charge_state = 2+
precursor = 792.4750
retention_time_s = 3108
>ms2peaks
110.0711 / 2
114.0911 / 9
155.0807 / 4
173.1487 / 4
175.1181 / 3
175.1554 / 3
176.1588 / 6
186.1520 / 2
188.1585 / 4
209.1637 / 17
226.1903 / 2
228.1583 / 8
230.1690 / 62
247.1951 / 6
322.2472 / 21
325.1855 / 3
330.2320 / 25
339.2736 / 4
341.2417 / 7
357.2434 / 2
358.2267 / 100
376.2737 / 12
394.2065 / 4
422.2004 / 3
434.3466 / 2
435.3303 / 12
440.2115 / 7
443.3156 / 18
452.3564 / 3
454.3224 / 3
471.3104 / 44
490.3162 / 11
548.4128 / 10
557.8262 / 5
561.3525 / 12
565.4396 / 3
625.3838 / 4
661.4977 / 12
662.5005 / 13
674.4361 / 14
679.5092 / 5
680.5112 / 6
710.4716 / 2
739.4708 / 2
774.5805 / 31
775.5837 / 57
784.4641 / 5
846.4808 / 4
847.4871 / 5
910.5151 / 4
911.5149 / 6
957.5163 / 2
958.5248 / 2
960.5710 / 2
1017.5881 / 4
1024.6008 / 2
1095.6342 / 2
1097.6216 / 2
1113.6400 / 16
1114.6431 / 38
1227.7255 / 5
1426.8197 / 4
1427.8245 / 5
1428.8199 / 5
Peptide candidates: {"(tmt)-QIPGLGDIANK(tmt)": 0.99}
Chemical formula: C65[13C]8H124N16[15N]2O20
Calculated monoisotopic mass: 1582.9448 Da
Precursor neutral mass: 1582.935 Da
Residues the ladder does not order: P3-G4, G6-D7
Assignments: tag ion (230.1690) | int(PGLG) (325.1855) | a1 (330.2320) | b1 (358.2267) | y1 (376.2737) | int(PGLGD) (440.2115) | a2 (443.3156) | b2 (471.3104) | y2 (490.3162) | y3 (561.3525) | b4 (625.3838) | y4 (674.4361) | y6 (846.4808) | b7 (910.5151) | y9-H2O (1095.6342) | y9 (1113.6400)

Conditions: This sample is of Mus musculus origin. Experimental condition: material: CD4+ T cell blasts; extract: streptavidin affinity purification; mixed: p110δ-AviTag vs control pull-down, unstimulated vs TCR-stimulated. Digestion protease: trypsin. Instrument used: Q Exactive Plus. Fragmentation used: HCD.